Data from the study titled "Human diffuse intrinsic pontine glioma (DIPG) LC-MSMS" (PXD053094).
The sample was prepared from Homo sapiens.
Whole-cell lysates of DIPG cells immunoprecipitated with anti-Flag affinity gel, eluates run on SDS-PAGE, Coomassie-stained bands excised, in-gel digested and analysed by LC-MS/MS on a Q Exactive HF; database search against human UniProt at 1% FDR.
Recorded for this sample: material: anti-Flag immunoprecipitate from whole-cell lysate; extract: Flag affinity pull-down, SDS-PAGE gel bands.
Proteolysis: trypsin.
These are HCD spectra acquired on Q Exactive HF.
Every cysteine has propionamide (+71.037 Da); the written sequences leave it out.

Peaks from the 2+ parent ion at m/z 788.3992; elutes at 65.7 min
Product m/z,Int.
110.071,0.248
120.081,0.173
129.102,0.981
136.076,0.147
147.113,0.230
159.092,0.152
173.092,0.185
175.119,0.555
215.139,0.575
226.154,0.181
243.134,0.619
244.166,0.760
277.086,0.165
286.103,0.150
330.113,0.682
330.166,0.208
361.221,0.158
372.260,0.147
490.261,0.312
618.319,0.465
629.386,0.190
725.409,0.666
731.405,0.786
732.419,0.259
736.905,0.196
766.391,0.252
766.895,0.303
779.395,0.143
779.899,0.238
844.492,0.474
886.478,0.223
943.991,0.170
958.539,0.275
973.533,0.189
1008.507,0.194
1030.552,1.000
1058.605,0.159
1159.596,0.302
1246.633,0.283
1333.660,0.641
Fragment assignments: 175.119 is y1 +R, 490.261 is y4 +TVD, 618.319 is y5 +Q, 731.405 is y6 +I, 844.492 is y7 +I, 973.533 is y8 +E, 1030.552 is y9 +G, 1159.596 is y10 +E, 1246.633 is y11 +S, 1333.660 is y12 +S, 243.134 is b2 +LE, 330.166 is b3 +S, 215.139 is a2, 779.395 is p-H2O^2+, 779.899 is p-H2O^2+ isotope
Likeliest peptide: LESSEGEIIQTVDR (near certain)
PTMs: none | Share of listed intensity explained: 48% | Bond coverage: 10 of 13 | Precursor neutral mass: 1574.784 Da | Residues the ladder does not order: L1-E2, T11-D13